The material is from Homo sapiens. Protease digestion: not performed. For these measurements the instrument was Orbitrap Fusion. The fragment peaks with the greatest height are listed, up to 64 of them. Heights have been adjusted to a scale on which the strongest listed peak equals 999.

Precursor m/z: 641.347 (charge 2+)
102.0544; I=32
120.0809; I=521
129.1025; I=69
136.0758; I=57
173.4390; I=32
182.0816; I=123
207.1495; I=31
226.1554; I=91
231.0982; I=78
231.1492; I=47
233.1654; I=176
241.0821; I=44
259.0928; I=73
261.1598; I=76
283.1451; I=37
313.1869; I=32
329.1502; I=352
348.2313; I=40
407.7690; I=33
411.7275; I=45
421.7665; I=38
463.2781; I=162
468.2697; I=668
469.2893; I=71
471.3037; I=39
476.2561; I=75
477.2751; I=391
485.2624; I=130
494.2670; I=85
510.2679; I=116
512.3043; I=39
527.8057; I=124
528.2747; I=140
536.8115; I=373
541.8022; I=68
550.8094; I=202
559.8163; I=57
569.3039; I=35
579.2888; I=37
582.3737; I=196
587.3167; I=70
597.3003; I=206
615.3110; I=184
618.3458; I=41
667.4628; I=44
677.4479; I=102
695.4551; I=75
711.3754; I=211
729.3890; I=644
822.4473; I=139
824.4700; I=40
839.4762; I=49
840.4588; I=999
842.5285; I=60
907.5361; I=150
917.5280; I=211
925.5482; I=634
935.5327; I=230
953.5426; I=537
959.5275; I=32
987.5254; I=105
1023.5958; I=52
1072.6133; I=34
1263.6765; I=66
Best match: EELRSPKLFY
ID confidence: almost certain, 99%
Next best: none close
Elemental formula: C60H92N14O17 | Calculated mass: 1280.6765 Da | Explained intensity: 65% | Species: Homo sapiens | Observed mass: 1280.679 Da | Residues whose order the peaks leave open: L3-R4, P6-K7
Peak annotations: a_1 = 102.0544, F immonium = 120.0809, Y immonium = 136.0758, y_1 = 182.0816, internal PK = 226.1554, a_2 = 231.0982, internal LF-CO = 233.1654, b_2-H2O = 241.0821, b_2 = 259.0928, internal LF = 261.1598, internal SPK = 313.1869, y_2 = 329.1502, b_7-H2O++ = 411.7275, b_8-H2O++ = 468.2697, internal RSPK = 469.2893, b_8++ = 477.2751, b_4-H2O = 510.2679, y_8++ = 512.3043, b_4 = 528.2747, b_9-H2O++ = 541.8022, b_9++ = 550.8094, a_5 = 587.3167, b_5-H2O = 597.3003, b_5 = 615.3110, b_7-H2O = 822.4473, b_7 = 840.4588, a_8 = 925.5482, b_8-H2O = 935.5327, b_8 = 953.5426, y_8 = 1023.5958